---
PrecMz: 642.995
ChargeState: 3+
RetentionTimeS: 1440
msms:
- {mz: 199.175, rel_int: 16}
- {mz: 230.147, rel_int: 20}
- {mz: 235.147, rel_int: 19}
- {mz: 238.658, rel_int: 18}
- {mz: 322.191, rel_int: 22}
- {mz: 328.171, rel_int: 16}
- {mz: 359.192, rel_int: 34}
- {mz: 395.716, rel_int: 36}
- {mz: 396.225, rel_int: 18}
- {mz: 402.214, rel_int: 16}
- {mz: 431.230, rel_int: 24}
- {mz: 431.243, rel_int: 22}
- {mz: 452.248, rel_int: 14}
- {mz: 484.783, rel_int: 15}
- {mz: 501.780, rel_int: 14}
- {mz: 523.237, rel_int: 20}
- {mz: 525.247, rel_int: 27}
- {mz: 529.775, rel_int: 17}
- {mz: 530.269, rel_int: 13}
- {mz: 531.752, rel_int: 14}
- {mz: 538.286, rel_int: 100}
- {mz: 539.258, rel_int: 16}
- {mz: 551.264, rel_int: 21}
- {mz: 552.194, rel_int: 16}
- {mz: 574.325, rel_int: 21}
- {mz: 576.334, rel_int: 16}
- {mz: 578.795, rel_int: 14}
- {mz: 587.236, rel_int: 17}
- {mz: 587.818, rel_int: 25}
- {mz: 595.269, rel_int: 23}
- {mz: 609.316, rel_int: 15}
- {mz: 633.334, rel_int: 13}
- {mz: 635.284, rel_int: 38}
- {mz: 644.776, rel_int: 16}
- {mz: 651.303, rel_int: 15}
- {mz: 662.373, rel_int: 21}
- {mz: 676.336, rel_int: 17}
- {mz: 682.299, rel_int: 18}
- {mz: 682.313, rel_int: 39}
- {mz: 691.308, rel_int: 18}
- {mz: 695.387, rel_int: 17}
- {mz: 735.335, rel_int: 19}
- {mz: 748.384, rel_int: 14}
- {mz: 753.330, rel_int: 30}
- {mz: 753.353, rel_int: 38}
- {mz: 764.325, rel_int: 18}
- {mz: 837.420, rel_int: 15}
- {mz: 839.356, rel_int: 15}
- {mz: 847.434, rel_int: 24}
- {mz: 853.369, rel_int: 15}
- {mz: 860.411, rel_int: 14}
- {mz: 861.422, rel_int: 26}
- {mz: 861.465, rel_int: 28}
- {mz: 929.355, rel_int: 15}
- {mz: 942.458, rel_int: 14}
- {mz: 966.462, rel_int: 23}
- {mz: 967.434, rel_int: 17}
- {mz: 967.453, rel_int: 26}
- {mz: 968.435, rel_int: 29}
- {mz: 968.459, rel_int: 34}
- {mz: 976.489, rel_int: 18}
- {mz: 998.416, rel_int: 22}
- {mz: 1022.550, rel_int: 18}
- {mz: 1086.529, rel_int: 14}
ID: RPLHSAQAVDVASASN(deam)FR (confidence 0.95)
Monoisotopic mass: 1925.9708 Da; Explained intensity: 32%; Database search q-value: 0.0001; From protein: Aminopeptidase B (RNPEP, Q9H4A4); Neutral mass: 1925.963 Da; Stretches of unproven order: R1-P2, L3-A6, S13-N16, F17-R18
Peak assignments: 322.191 is y(2), 395.716 is b(7)++, 431.243 is b(8)++, 525.247 is y(10)-NH3++, 529.775 is b(10)-NH3++, 538.286 is b(10)++, 587.818 is b(11)++, 662.373 is b(6), 682.313 is y(6), 735.335 is y(7)-H2O, 753.353 is y(7), 837.420 is y(16)++, 861.465 is b(8), 967.453 is y(9)

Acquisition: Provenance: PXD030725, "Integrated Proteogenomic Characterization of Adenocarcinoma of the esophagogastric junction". Sample: Homo sapiens. The sample: material: esophagogastric junction tissue. Cleavage enzyme: trypsin. For these measurements the instrument was autoflex.